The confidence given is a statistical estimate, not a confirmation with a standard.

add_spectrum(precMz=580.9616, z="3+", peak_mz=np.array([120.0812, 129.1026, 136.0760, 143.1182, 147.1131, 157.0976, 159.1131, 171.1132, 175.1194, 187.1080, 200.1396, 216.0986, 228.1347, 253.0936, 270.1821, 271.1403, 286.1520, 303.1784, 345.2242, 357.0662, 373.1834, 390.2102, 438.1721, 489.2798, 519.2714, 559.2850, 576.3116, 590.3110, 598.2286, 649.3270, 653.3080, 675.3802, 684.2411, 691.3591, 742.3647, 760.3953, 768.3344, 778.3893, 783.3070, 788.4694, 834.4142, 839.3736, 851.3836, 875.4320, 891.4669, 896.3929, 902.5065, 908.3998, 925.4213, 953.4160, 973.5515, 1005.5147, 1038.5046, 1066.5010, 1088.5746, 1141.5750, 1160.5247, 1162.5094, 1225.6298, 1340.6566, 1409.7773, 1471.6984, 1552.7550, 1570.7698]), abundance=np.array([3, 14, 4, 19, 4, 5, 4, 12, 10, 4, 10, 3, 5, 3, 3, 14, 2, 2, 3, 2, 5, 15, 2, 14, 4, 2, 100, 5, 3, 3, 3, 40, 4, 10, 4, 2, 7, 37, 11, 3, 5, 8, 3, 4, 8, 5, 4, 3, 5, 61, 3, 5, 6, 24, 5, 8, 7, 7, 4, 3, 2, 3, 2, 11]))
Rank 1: AVVMDHDANIVSVSQR
Est. probability: 0.99
Calculated mass: 1739.8625 Da
Explained intensity: 68%
Bonds covered: 14 of 15
Protein: Glycerol kinase (glpK, A0ABD0BJI0)
Position in protein: 19-34
Residues the ladder does not order: A1-V2
Fragment matches: 143.1182 -> a2, 159.1131 -> int VS-CO, 171.1132 -> b2, 175.1194 -> y1, 187.1080 -> int VS, 200.1396 -> int NI-CO, 216.0986 -> int SQ, 228.1347 -> int NI, 253.0936 -> int DH, 270.1821 -> b3, 286.1520 -> y2-NH3, 303.1784 -> y2, 373.1834 -> y3-NH3, 390.2102 -> y3, 438.1721 -> int HDAN, 489.2798 -> y4, 559.2850 -> y5-NH3, 576.3116 -> y5, 653.3080 -> b6, 675.3802 -> y6, 768.3344 -> b7, 788.4694 -> y7, 839.3736 -> b8, 902.5065 -> y8, 925.4213 -> a9, 953.4160 -> b9, 973.5515 -> y9, 1038.5046 -> a10, 1066.5010 -> b10, 1088.5746 -> y10, 1225.6298 -> y11, 1340.6566 -> y12, 1471.6984 -> y13, 1552.7550 -> y14-H2O, 1570.7698 -> y14

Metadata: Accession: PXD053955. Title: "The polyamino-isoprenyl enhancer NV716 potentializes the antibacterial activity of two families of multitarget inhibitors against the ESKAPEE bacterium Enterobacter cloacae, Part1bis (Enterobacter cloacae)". Sample: Enterobacter cloacae. Experimental condition: strain: ATCC 23355; material: cell lysate; extract: streptavidin enrichment of click-labelled proteins. Digestion: trypsin. The instrument used was Q Exactive Plus. Fragments with a clear isotope pattern were recalculated as singly charged ions.